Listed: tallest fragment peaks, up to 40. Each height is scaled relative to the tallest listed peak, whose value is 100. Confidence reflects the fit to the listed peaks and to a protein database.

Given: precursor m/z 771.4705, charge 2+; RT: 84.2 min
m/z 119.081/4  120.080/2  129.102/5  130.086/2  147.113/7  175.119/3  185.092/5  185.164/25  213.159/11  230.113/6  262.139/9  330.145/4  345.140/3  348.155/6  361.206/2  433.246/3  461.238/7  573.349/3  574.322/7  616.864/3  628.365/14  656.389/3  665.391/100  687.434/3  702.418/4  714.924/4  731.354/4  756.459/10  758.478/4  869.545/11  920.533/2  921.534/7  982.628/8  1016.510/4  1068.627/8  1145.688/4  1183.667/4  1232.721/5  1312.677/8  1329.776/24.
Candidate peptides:
1. IVPSYLLKPVAVDK (0.99)
Calculated mass: 1540.9229 Da; Matched intensity: 82%; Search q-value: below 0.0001
Ion assignments:
m/z 119.081/4 [?]  120.080/2 [?]  129.102/5 [y1-H2O]  130.086/2 [y1-NH3]  147.113/7 [y1]  175.119/3 [?]  185.092/5 [internal PS]  185.164/25 [a2]  213.159/11 [b2]  230.113/6 [?]  262.139/9 [y2]  330.145/4 [internal PSY-H2O]  345.140/3 [?]  348.155/6 [internal PSY]  361.206/2 [y3]  433.246/3 [?]  461.238/7 [internal PSYL]  573.349/3 [y10^2]  574.322/7 [internal PSYLL]  616.864/3 [y11^2]  628.365/14 [y6]  656.389/3 [y12-H2O^2]  665.391/100 [y12^2]  687.434/3 [?]  702.418/4 [internal PSYLLK]  714.924/4 [y13^2]  731.354/4 [?]  756.459/10 [y7]  758.478/4 [?]  869.545/11 [y8]  920.533/2 [?]  921.534/7 [?]  982.628/8 [y9]  1016.510/4 [?]  1068.627/8 [?]  1145.688/4 [y10]  1183.667/4 [?]  1232.721/5 [y11]  1312.677/8 [?]  1329.776/24 [y12].

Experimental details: Protein cleavage by trypsin. Fragmentation by HCD; spectra measured on Orbitrap Exploris 480.